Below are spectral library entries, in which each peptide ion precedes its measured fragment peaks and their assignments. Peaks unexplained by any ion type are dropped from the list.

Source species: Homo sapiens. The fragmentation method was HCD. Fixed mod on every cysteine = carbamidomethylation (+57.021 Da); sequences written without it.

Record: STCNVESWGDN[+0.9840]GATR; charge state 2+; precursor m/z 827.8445
m_z:133.0431, RelativeIntensity:591, label:imm. C(cam)
m_z:175.1184, RelativeIntensity:285, label:y(1)
m_z:189.0869, RelativeIntensity:216, label:b(2)
m_z:217.0818, RelativeIntensity:82, label:int(ES)
m_z:229.1184, RelativeIntensity:414, label:int(VE)
m_z:262.0854, RelativeIntensity:82, label:int(TC)
m_z:275.0788, RelativeIntensity:364, label:int(CN)
m_z:331.1078, RelativeIntensity:90, label:b(3)-18
m_z:374.1478, RelativeIntensity:206, label:int(CNV)
m_z:404.2249, RelativeIntensity:925, label:y(4)
m_z:463.1597, RelativeIntensity:241, label:b(4)
m_z:519.2529, RelativeIntensity:641, label:y(5)
m_z:534.2364, RelativeIntensity:77, label:a(5)
m_z:545.2009, RelativeIntensity:244, label:b(5)-17
m_z:562.2333, RelativeIntensity:370, label:b(5)
m_z:634.2805, RelativeIntensity:210, label:y(6)
m_z:673.2709, RelativeIntensity:69, label:b(6)-18
m_z:691.2983, RelativeIntensity:936, label:y(7)
m_z:877.3798, RelativeIntensity:481, label:y(8)
m_z:964.4136, RelativeIntensity:999, label:y(9)
m_z:1075.4390, RelativeIntensity:343, label:y(10)-18
m_z:1093.4513, RelativeIntensity:975, label:y(10)
m_z:1192.5107, RelativeIntensity:273, label:y(11)
Estimated confidence: high, 99%

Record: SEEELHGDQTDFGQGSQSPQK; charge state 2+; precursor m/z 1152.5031
m_z:217.0809, RelativeIntensity:74, label:b(2)
m_z:226.1188, RelativeIntensity:354, label:int(PQ)
m_z:354.2114, RelativeIntensity:64, label:y(3)-18
m_z:372.1767, RelativeIntensity:66, label:int(EEL)
m_z:372.2234, RelativeIntensity:999, label:y(3)
m_z:459.2566, RelativeIntensity:514, label:y(4)
m_z:475.1668, RelativeIntensity:259, label:b(4)
m_z:587.3169, RelativeIntensity:66, label:y(5)
m_z:674.3463, RelativeIntensity:66, label:y(6)
m_z:697.3112, RelativeIntensity:249, label:a(6)
m_z:707.2974, RelativeIntensity:139, label:b(6)-18
m_z:725.3102, RelativeIntensity:608, label:b(6)
m_z:731.3669, RelativeIntensity:434, label:y(7)
m_z:782.3325, RelativeIntensity:129, label:b(7)
m_z:849.8809, RelativeIntensity:55, label:y(16)-18^2
m_z:858.8855, RelativeIntensity:533, label:y(16)^2
m_z:897.3564, RelativeIntensity:291, label:b(8)
m_z:914.3792, RelativeIntensity:67, label:b(17)-18^2
m_z:915.4183, RelativeIntensity:230, label:y(17)^2
m_z:916.4425, RelativeIntensity:468, label:y(9)
m_z:971.4456, RelativeIntensity:54, label:y(18)-17^2
m_z:979.9442, RelativeIntensity:161, label:y(18)^2
m_z:1025.4116, RelativeIntensity:291, label:b(9)
m_z:1035.9548, RelativeIntensity:73, label:y(19)-17^2
m_z:1044.4580, RelativeIntensity:137, label:y(19)^2
m_z:1063.5154, RelativeIntensity:602, label:y(10)
m_z:1108.4497, RelativeIntensity:71, label:b(10)-18
m_z:1126.4789, RelativeIntensity:152, label:b(10)
m_z:1143.4983, RelativeIntensity:544, label:precursor-18^2
m_z:1144.0001, RelativeIntensity:964, label:precursor-17^2
m_z:1178.5370, RelativeIntensity:205, label:y(11)
m_z:1241.5004, RelativeIntensity:520, label:b(11)
m_z:1279.6001, RelativeIntensity:161, label:y(12)
m_z:1388.5594, RelativeIntensity:244, label:b(12)
m_z:1390.5959, RelativeIntensity:132, label:y(13)-17
m_z:1407.6420, RelativeIntensity:175, label:y(13)
m_z:1445.5824, RelativeIntensity:62, label:b(13)
m_z:1522.6803, RelativeIntensity:183, label:y(14)
m_z:1562.6868, RelativeIntensity:123, label:y(15)-17
m_z:1573.6329, RelativeIntensity:173, label:b(14)
m_z:1574.6366, RelativeIntensity:194, label:b(14) iso1
m_z:1579.7007, RelativeIntensity:808, label:y(15)
m_z:1716.7635, RelativeIntensity:311, label:y(16)
m_z:1845.7719, RelativeIntensity:173, label:b(17)
m_z:1914.7625, RelativeIntensity:183, label:b(18)-18
m_z:1932.7920, RelativeIntensity:316, label:b(18)
Estimated confidence: high, 99%

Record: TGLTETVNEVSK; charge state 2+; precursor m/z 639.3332
m_z:129.1022, RelativeIntensity:209, label:y(1)-18
m_z:130.0862, RelativeIntensity:103, label:y(1)-17
m_z:131.0814, RelativeIntensity:133, label:a(2)
m_z:147.1128, RelativeIntensity:195, label:y(1)
m_z:159.0763, RelativeIntensity:528, label:b(2)
m_z:173.1281, RelativeIntensity:94, label:int(TV-28)
m_z:187.1440, RelativeIntensity:137, label:int(LT-28)
m_z:197.1280, RelativeIntensity:114, label:int(LT-18)
m_z:201.1238, RelativeIntensity:95, label:int(TV)
m_z:203.1026, RelativeIntensity:139, label:int(TE-28)
m_z:213.0863, RelativeIntensity:61, label:int(TE-18)
m_z:215.1386, RelativeIntensity:191, label:int(LT)
m_z:231.0974, RelativeIntensity:172, label:int(TE)
m_z:234.1446, RelativeIntensity:376, label:y(2)
m_z:244.0929, RelativeIntensity:136, label:int(NE)
m_z:254.1496, RelativeIntensity:128, label:b(3)-18
m_z:272.1600, RelativeIntensity:424, label:b(3)
m_z:314.1339, RelativeIntensity:55, label:int(TET-18)
m_z:332.1457, RelativeIntensity:67, label:int(TET)
m_z:333.2131, RelativeIntensity:216, label:y(3)
m_z:343.1602, RelativeIntensity:167, label:int(VNE)
m_z:355.1974, RelativeIntensity:205, label:b(4)-18
m_z:373.2078, RelativeIntensity:180, label:b(4)
m_z:462.2547, RelativeIntensity:127, label:y(4)
m_z:484.2406, RelativeIntensity:105, label:b(5)-18
m_z:494.7499, RelativeIntensity:123, label:y(9)-18^2
m_z:551.2950, RelativeIntensity:83, label:y(10)-18^2
m_z:576.2985, RelativeIntensity:372, label:y(5)
m_z:630.3288, RelativeIntensity:80, label:precursor-18^2
m_z:630.8224, RelativeIntensity:67, label:precursor-17^2
m_z:675.3699, RelativeIntensity:323, label:y(6)
m_z:776.4137, RelativeIntensity:852, label:y(7)
m_z:887.4473, RelativeIntensity:138, label:y(8)-18
m_z:905.4564, RelativeIntensity:606, label:y(8)
m_z:988.4943, RelativeIntensity:126, label:y(9)-18
m_z:1006.5040, RelativeIntensity:999, label:y(9)
m_z:1119.5891, RelativeIntensity:68, label:y(10)
Estimated confidence: high, 99%

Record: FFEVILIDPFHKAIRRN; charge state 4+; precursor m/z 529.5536
m_z:102.0554, RelativeIntensity:28, label:imm. E
m_z:110.0713, RelativeIntensity:52, label:imm. H
m_z:120.0808, RelativeIntensity:810, label:imm. F
m_z:185.1646, RelativeIntensity:87, label:int(VI-28)
m_z:199.1804, RelativeIntensity:129, label:int(IL-28)
m_z:200.1389, RelativeIntensity:21, label:int(KA)
m_z:201.1228, RelativeIntensity:182, label:int(EV-28)
m_z:213.1592, RelativeIntensity:54, label:int(VI)
m_z:227.1756, RelativeIntensity:65, label:int(IL)
m_z:229.1178, RelativeIntensity:117, label:int(EV)
m_z:249.1231, RelativeIntensity:45, label:int(FE-28)
m_z:267.1486, RelativeIntensity:317, label:a(2)
m_z:277.1186, RelativeIntensity:79, label:int(FE)
m_z:295.1439, RelativeIntensity:147, label:b(2)
m_z:324.1903, RelativeIntensity:35, label:int(EVI-18)
m_z:342.2000, RelativeIntensity:49, label:int(EVI)
m_z:376.1843, RelativeIntensity:45, label:int(FEV)
m_z:380.2241, RelativeIntensity:98, label:y(9)^3
m_z:424.1864, RelativeIntensity:90, label:b(3)
m_z:447.7732, RelativeIntensity:62, label:y(7)^2
m_z:495.2561, RelativeIntensity:21, label:a(4)
m_z:521.3083, RelativeIntensity:54, label:y(8)^2
m_z:523.2517, RelativeIntensity:68, label:b(4)
m_z:561.3166, RelativeIntensity:81, label:y(9)-17^2
m_z:569.8325, RelativeIntensity:999, label:y(9)^2
m_z:618.8351, RelativeIntensity:25, label:y(10)-17^2
m_z:619.3362, RelativeIntensity:29, label:y(10)-17^2 iso1
m_z:627.3463, RelativeIntensity:244, label:y(10)^2
m_z:636.3370, RelativeIntensity:46, label:b(5)
m_z:675.3760, RelativeIntensity:22, label:y(11)-17^2
m_z:683.8881, RelativeIntensity:348, label:y(11)^2
m_z:740.4298, RelativeIntensity:304, label:y(12)^2
m_z:796.9731, RelativeIntensity:144, label:y(13)^2
m_z:797.4742, RelativeIntensity:164, label:y(13)^2 iso1
m_z:846.5110, RelativeIntensity:49, label:y(14)^2
Estimated confidence: high, 99%

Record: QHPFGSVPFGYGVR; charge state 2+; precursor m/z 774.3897
m_z:110.0714, RelativeIntensity:67, label:imm. H
m_z:120.0810, RelativeIntensity:18, label:imm. F
m_z:136.0753, RelativeIntensity:27, label:imm. Y
m_z:175.1192, RelativeIntensity:55, label:y(1)
m_z:248.1140, RelativeIntensity:311, label:b(2)-18
m_z:249.0977, RelativeIntensity:429, label:b(2)-17
m_z:266.1246, RelativeIntensity:182, label:b(2)
m_z:389.1822, RelativeIntensity:29, label:int(PFGS)
m_z:641.8320, RelativeIntensity:76, label:y(12)^2
m_z:701.3492, RelativeIntensity:41, label:y(13)-18^2
m_z:765.3849, RelativeIntensity:133, label:precursor-18^2
m_z:765.8788, RelativeIntensity:137, label:precursor-17^2
m_z:795.4141, RelativeIntensity:289, label:y(7)
m_z:894.4795, RelativeIntensity:38, label:y(8)
m_z:1038.5330, RelativeIntensity:135, label:y(10)
m_z:1185.6033, RelativeIntensity:125, label:y(11)
m_z:1264.6458, RelativeIntensity:34, label:y(12)-18
m_z:1282.6580, RelativeIntensity:999, label:y(12)
Estimated confidence: high, 99%